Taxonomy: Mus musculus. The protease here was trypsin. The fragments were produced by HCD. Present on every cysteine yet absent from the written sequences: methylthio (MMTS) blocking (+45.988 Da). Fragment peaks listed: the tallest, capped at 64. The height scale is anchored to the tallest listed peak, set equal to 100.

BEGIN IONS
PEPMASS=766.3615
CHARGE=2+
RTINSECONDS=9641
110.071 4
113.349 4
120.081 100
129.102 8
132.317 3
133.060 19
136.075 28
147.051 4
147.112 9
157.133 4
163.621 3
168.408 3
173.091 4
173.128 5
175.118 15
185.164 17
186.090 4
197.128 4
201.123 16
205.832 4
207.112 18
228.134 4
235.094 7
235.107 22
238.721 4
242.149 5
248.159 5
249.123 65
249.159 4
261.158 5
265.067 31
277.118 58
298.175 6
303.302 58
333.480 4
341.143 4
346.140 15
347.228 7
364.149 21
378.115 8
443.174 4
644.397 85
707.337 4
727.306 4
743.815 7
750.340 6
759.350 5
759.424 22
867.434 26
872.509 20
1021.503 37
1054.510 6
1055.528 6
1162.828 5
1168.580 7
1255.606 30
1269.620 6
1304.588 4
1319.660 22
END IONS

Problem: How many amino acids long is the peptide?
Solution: 13 amino acid residues.

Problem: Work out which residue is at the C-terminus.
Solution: Lysine, i.e. K.

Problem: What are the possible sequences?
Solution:
1) FESFCLDPSLVTK - 99%

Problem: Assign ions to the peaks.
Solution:
147.112: y1
248.159: y2
347.228: y3
644.397: y6
759.424: y7
872.509: y8
1021.503: y9
1168.580: y10
1255.606: y11
277.118: b2
364.149: b3
129.102: y1-H2O
346.140: b3-H2O
249.123: a2
173.128: internal-SL-CO
201.123: internal-SL
207.112: internal-SF-CO
235.107: internal-SF
298.175: internal-PSL
378.115: internal-CLD
120.081: imm. F

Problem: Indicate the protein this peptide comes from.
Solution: Signal recognition particle subunit SRP68 (Srp68, Q8BMA6), residues 556 to 568.

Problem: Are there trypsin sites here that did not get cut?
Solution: Missed cleavages: none.